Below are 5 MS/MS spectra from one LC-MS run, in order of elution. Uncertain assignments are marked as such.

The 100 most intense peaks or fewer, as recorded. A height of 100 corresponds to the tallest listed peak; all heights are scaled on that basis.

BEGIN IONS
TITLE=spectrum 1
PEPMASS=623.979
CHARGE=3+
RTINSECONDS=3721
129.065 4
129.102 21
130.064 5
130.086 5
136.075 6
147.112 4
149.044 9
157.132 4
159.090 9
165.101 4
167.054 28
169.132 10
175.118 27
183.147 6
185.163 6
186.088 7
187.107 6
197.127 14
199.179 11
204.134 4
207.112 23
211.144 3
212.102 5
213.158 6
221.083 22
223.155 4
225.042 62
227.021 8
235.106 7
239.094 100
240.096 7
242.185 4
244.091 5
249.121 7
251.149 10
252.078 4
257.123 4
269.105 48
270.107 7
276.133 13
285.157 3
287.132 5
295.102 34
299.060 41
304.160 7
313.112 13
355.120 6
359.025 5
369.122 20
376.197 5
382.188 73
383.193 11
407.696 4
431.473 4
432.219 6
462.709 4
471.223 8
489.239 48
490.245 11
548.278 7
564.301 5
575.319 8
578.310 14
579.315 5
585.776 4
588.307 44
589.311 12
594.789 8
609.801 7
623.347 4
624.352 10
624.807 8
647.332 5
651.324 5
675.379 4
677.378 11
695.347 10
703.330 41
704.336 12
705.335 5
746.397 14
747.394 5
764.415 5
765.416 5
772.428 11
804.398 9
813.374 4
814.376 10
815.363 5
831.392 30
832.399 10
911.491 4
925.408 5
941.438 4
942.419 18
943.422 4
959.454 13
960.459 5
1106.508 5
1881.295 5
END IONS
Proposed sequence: MHIPVVSFQQDVGQER (0.99)
Bond coverage: 13 of 15 | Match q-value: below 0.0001 | Taxon: Nitrospira moscoviensis | Neutral mass: 1868.915 Da
Annotation:
- y1, 175.118
- b2, 269.105
- b2+i, 270.107
- int(VGQ), 285.157
- y2-NH3, 287.132
- y2, 304.160
- b3, 382.188
- b3+i, 383.193
- y3, 432.219
- y4-H2O, 471.223
- y4, 489.239
- y4+i, 490.245
- b5, 578.310
- b5+i, 579.315
- y5, 588.307
- y5+i, 589.311
- b6, 677.378
- y6, 703.330
- y6+i, 704.336
- y6+2i, 705.335
- b7-H2O, 746.397
- b7-H2O+i, 747.394
- b7, 764.415
- b7+i, 765.416
- y7-H2O, 813.374
- y7, 831.392
- y7+i, 832.399
- y8-H2O, 941.438
- y8-NH3, 942.419
- y8-NH3+i, 943.422
- y8, 959.454
- y8+i, 960.459
- y9, 1106.508

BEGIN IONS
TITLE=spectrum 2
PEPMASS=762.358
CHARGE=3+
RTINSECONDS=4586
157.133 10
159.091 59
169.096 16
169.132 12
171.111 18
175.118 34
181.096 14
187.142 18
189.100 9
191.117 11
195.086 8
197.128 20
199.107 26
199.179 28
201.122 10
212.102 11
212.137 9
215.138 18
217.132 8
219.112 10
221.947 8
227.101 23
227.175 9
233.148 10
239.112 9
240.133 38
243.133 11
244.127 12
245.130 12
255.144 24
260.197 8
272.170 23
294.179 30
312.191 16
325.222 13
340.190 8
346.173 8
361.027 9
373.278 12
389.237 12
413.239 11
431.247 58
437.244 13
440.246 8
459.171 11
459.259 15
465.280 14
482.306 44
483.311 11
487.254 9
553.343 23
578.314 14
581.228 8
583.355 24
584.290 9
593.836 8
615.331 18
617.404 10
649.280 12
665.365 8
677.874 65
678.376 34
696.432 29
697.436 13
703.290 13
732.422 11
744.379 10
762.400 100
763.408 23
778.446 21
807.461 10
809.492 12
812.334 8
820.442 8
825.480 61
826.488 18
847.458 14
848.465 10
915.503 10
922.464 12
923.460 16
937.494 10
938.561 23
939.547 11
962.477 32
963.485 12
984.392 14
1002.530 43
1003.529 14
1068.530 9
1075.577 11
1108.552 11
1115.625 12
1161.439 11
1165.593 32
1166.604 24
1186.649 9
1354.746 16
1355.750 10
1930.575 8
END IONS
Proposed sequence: QTGGHGQYGDC[Carbamidomethyl]WLELTPLPR (0.90)
Bond coverage: 8 of 19 | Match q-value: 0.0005 | Taxon: Nitrospira moscoviensis | Neutral mass: 2284.052 Da
Annotation:
- imm(W), 159.091
- y1, 175.118
- b2-H2O, 212.102
- y2-NH3, 255.144
- y2, 272.170
- int(LTP-H2O), 294.179
- int(LTP), 312.191
- y7(2+), 413.239
- y4-NH3, 465.280
- y4, 482.306
- y4+i, 483.311
- y5, 583.355
- y6, 696.432
- y6+i, 697.436
- y7-H2O, 807.461
- b8-NH3, 812.334
- y7, 825.480
- y7+i, 826.488
- y8, 938.561
- b11, 1161.439

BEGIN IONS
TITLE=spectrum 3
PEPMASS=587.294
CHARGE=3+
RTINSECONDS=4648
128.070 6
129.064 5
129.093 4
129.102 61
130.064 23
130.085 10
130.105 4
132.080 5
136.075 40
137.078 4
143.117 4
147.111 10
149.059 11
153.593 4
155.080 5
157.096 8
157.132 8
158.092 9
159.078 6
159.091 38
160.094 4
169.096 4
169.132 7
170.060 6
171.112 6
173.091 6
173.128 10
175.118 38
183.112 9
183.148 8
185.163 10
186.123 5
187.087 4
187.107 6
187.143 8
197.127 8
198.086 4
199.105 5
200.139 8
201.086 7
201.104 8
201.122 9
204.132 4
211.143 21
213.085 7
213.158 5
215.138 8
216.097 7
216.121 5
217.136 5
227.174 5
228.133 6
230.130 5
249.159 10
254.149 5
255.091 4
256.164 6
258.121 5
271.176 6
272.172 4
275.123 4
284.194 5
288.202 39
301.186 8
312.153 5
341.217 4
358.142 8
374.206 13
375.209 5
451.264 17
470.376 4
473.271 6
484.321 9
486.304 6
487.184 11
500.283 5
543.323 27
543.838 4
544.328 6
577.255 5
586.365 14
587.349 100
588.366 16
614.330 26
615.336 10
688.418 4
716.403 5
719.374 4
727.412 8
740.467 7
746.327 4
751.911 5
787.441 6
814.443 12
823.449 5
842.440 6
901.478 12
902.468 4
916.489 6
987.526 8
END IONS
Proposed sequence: MKPMEEISSLYYLR (0.99)
Bond coverage: 8 of 13 | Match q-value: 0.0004 | Taxon: Nitrospira moscoviensis | Neutral mass: 1758.860 Da
Annotation:
- imm(Y), 136.075
- imm(Y)+i, 137.078
- y1-NH3, 158.092
- y1, 175.118
- y2-NH3, 271.176
- y2, 288.202
- int(PME), 358.142
- y3, 451.264
- int(PMEE), 487.184
- y4, 614.330
- y4+i, 615.336
- y5, 727.412
- b6, 746.327
- y6, 814.443
- y7, 901.478

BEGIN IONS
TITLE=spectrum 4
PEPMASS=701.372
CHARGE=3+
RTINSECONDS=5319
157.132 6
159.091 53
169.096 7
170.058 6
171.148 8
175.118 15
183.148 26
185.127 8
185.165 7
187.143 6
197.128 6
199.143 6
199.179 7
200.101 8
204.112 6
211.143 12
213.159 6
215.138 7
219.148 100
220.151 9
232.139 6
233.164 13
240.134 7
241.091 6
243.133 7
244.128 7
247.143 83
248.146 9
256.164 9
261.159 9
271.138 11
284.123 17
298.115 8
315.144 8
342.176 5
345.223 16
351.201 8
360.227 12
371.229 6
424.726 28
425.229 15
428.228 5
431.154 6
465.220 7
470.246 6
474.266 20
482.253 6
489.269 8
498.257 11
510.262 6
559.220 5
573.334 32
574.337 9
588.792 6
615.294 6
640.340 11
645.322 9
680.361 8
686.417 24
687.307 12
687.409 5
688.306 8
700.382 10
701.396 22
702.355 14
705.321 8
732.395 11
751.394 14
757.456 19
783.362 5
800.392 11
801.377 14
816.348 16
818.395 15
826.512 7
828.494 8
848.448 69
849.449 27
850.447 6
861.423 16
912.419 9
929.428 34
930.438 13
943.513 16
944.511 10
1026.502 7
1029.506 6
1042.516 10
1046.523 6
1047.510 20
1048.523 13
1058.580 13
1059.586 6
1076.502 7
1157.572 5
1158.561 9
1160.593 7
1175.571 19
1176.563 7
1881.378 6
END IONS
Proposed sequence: LAGVM[Oxidation]AANGLQILDAQIMTR (0.60) / VKSYSLDELARHLDELGR at M+1 (0.10)
Neutral mass: 2101.094 Da
Annotation (first sequence):
- a2, 157.132
- y1, 175.118
- b2, 185.127
- b5-H2O, 470.246
- b9-H2O, 783.362
- b9, 801.377
- b11, 1042.516

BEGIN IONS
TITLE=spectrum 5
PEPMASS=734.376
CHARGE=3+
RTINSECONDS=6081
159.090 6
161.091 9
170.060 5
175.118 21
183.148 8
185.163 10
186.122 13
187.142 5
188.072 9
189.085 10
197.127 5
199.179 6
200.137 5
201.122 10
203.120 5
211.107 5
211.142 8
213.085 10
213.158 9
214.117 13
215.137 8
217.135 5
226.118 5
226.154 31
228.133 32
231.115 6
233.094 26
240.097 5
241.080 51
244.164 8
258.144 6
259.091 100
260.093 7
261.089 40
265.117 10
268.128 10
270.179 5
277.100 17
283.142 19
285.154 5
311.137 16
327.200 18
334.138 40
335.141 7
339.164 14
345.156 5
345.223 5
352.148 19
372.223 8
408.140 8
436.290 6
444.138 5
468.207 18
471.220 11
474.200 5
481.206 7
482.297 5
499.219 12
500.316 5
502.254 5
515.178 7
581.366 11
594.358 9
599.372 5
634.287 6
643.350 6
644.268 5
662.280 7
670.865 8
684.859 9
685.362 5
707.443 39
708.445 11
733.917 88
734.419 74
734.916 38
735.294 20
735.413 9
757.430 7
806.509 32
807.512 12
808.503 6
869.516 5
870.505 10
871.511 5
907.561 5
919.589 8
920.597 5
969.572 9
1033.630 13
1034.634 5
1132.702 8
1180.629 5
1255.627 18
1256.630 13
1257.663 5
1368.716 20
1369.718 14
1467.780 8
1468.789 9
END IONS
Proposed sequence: STYFYPKPLTGLVINVMEE (0.99)
Bond coverage: 9 of 18 | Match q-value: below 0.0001 | Taxon: Nitrospira moscoviensis | Neutral mass: 2200.106 Da
Annotation:
- a2, 161.091
- b2, 189.085
- y2-H2O, 259.091
- y2-H2O+i, 260.093
- int(GLV), 270.179
- y2, 277.100
- int(VIN), 327.200
- b3-H2O, 334.138
- b3-H2O+i, 335.141
- int(NVM), 345.156
- b3, 352.148
- y3, 408.140
- int(PKPL), 436.290
- a4, 471.220
- int(YFY), 474.200
- b4-H2O, 481.206
- int(PLTGL), 482.297
- b4, 499.219
- int(PLTGLV), 581.366
- int(PKPLTG), 594.358
- a5, 634.287
- b5-H2O, 644.268
- b5, 662.280
- b12(2+), 684.859
- b12(2+)+i, 685.362
- b11, 1255.627
- b11+i, 1256.630
- b12, 1368.716
- b12+i, 1369.718
- b13, 1467.780
- b13+i, 1468.789

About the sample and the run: The sample is from Nitrospira moscoviensis. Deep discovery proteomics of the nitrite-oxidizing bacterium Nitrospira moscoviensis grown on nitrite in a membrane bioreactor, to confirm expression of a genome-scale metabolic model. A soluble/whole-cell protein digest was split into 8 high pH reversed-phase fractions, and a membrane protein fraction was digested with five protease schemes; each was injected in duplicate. Peptides were produced with trypsin as the protease. Instrument | Q Exactive.